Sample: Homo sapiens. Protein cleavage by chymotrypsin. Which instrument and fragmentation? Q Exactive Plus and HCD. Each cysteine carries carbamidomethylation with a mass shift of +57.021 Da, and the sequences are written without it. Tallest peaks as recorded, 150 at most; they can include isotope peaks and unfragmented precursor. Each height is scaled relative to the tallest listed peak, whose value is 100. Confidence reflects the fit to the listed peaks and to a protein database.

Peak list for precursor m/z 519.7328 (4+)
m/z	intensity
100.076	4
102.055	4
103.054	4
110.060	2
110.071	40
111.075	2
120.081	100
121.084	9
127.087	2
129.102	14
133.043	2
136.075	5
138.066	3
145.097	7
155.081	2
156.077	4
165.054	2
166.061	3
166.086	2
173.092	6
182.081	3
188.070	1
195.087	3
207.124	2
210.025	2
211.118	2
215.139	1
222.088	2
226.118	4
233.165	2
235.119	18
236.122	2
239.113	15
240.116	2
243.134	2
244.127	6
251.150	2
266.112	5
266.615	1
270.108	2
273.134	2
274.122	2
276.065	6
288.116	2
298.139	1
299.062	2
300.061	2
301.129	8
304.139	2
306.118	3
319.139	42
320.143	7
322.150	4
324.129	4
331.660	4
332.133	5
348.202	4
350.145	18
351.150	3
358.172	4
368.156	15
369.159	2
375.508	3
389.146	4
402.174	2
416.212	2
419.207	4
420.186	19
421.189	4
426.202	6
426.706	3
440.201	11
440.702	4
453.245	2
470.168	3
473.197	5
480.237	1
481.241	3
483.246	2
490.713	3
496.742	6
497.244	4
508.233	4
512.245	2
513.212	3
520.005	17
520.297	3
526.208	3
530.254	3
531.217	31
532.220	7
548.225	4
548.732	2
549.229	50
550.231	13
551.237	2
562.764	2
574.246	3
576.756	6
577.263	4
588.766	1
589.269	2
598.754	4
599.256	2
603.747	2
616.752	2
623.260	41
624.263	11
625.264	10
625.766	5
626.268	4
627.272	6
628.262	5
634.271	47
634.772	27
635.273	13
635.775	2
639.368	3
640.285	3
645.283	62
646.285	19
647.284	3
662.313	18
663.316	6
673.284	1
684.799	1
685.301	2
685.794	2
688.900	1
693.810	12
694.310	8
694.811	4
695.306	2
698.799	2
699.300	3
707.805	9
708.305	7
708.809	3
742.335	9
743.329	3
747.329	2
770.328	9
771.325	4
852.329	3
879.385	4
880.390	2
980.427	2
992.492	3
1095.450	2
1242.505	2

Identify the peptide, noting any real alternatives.
ATDKNDPHLCDFIETHY
Est. probability: 99%

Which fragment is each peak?
- y1 +Y, 182.08
- y2 +H, 319.14
- y3 +T, 420.19
- y4 +E, 549.23
- y5 +I, 662.31
- y5 2+, 331.66
- b2 +AT, 173.09
- b3 +D, 288.12
- b4 +K, 416.21
- b5 +N, 530.25
- b6 +D, 645.28
- b7 +P, 742.34
- b8 +H, 879.39
- b8 2+, 440.20
- b9 2+ +L, 496.74
- b10 2+ +C, 576.76
- b11 2+ +D, 634.27
- b12 2+ +F, 707.81
- y2-H2O, 301.13
- y3-H2O, 402.17
- y4-H2O, 531.22
- y4-H2O 2+, 266.11
- b2-H2O, 155.08
- b3-H2O, 270.11
- b5-H2O, 512.25
- b6-H2O, 627.27
- b6-NH3, 628.26
- b12-H2O 2+, 698.80
- a2, 145.10
- PH-CO internal, 207.12
- TH-CO internal, 211.12
- IE-CO internal, 215.14
- PH internal, 235.12
- TH internal, 239.11
- IE internal, 243.13
- DK internal, 244.13
- HL internal, 251.15
- LC internal, 274.12
- CD internal, 276.07
- PHL internal, 348.20
- DPH internal, 350.15
- DKN internal, 358.17
- ETH internal, 368.16
- LCD internal, 389.15
- DKND internal, 473.20
- IETH internal, 481.24
- PHLC internal, 508.23
- HLCD internal, 526.21
- PHLCD internal, 623.26
- PHLCDF internal, 770.33
- E immonium, 102.06
- H immonium, 110.07
- F immonium, 120.08
- C(cam) immonium, 133.04
- Y immonium, 136.08
- H immonium iso1, 111.08
- F immonium iso1, 121.08
- PH internal iso1, 236.12
- TH internal iso1, 240.12
- y4-H2O 2+ iso1, 266.62
- y2 iso1, 320.14
- DPH internal iso1, 351.15
- ETH internal iso1, 369.16
- y3 iso1, 421.19
- b8 2+ iso1, 440.70
- b9 2+ iso1, 497.24
- y4-H2O iso1, 532.22
- y4 iso1, 550.23
- y4 iso2, 551.24
- PHLCD internal iso1, 624.26
- b11 2+ iso1, 634.77
- b11 2+ iso2, 635.27
- b11 2+ iso3, 635.78
- b6 iso1, 646.29
- b6 iso2, 647.28
- y5 iso1, 663.32
- b12-H2O 2+ iso1, 699.30
- b12 2+ iso1, 708.31
- b12 2+ iso2, 708.81
- PHLCDF internal iso1, 771.33
- b8 iso1, 880.39